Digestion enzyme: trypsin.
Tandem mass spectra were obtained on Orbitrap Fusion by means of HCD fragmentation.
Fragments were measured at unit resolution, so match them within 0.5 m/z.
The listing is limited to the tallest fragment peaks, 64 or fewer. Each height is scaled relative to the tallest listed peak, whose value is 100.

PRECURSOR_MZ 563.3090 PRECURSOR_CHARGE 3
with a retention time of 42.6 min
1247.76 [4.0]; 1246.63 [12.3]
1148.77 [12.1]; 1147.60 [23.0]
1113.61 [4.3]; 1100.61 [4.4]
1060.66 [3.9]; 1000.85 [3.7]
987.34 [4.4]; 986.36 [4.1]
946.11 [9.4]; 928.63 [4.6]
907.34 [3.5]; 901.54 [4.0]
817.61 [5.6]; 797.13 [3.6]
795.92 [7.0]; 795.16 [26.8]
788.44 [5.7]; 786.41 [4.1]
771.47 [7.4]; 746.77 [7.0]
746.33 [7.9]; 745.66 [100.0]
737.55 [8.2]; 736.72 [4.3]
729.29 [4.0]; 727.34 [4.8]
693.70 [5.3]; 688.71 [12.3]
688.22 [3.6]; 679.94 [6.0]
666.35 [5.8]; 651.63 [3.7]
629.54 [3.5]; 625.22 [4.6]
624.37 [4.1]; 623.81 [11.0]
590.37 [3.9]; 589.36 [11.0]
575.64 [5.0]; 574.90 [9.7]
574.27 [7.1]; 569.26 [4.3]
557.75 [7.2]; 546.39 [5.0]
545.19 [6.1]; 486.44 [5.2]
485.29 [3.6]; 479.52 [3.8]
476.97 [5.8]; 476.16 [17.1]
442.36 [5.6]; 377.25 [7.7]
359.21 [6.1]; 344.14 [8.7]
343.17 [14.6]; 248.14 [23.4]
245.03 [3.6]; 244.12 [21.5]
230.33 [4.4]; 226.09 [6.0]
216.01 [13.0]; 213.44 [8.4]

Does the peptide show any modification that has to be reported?
No modifications to list.

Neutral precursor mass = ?
The expression (m/z − 1.00728) × 3 evaluates to 1686.905 Da.

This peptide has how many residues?
Peptide length = 15 residues.

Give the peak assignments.
248.14: y2; 377.25: y3; 476.16: y4; 589.36: y5; 1060.66: y9; 1147.60: y10; 574.27: y10 2+; 1246.63: y11; 623.81: y11 2+; 688.71: y12 2+; 745.66: y13 2+; 795.16: y14 2+; 442.36: b4; 771.47: b14 2+; 359.21: y3-H2O; 476.97: y4 iso1; 590.37: y5 iso1; 1148.77: y10 iso1; 1247.76: y11 iso1

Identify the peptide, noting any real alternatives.
VVNEVSDKDLIVETK
How sure: near certain, 99%

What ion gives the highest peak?
The peak at m/z 745.66 is y13 2+: the last 13 residues (NEVSDKDLIVETK), charge 2+.

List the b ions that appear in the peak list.
b4 and b14.

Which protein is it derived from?
Ethylene-insensitive protein 2 (EIN2, Q9S814), residues 576 to 590; it is shared, with other genes numbering 3.